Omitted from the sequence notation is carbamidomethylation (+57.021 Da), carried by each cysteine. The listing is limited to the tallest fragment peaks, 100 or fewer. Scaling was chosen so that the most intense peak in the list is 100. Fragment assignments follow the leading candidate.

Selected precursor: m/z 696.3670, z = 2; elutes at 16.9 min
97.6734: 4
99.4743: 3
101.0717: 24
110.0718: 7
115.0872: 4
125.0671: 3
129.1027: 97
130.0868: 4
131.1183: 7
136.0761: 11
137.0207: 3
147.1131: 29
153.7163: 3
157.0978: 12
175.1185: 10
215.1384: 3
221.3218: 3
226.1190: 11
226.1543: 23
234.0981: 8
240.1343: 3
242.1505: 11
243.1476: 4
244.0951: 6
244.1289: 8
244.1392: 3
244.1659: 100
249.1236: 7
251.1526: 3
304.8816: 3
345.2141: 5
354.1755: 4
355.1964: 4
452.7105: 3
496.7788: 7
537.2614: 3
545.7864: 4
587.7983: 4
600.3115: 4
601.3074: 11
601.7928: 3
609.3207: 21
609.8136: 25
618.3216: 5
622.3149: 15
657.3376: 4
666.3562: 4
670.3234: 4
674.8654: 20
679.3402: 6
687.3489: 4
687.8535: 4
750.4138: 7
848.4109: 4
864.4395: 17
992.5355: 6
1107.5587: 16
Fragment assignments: 147.1131 (y1) | 244.1659 (y2) | 345.2141 (y3) | 622.3149 (y5) | 750.4138 (y6) | 992.5355 (y8) | 496.7788 (y8(2+)) | 1107.5587 (y9) | 618.3216 (y10(2+)) | 157.0978 (b1) | 130.0868 (y1-NH3) | 226.1543 (y2-H2O) | 545.7864 (y9-NH3(2+)) | 609.3207 (y10-H2O(2+)) | 609.8136 (y10-NH3(2+)) | 129.1027 (a1) | 687.3489 (p-H2O(2+)) | 687.8535 (p-NH3(2+)) | 244.1289 (int. DK) | 101.0717 (Q immonium) | 136.0761 (Y immonium)
Assignment: [+43.0058]-IQDKNKYNTPK
Estimated probability: 0.99
PTMs: carbamylation on the N-terminus
Molecular formula: C60H98N18O20
Monoisotopic mass: 1390.7205 Da
Mass error: -0.7 ppm
Share of listed intensity explained: 68%
Bonds covered: 8 of 10
Protein: Large ribosomal subunit protein uL18 (RPL5, P46777)
Residues: 38-48
Order not shown by the fragments: K4-N5, Y7-N8

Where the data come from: organism=Homo sapiens. Conditions of this sample: material: lung tissue; clinical group: lung squamous cell carcinoma tumor; method: label-free LC-MS/MS, Q Exactive, basic reversed-phase fractionation; fraction: bRPLC fraction 03. Tandem mass spectra were obtained by HCD.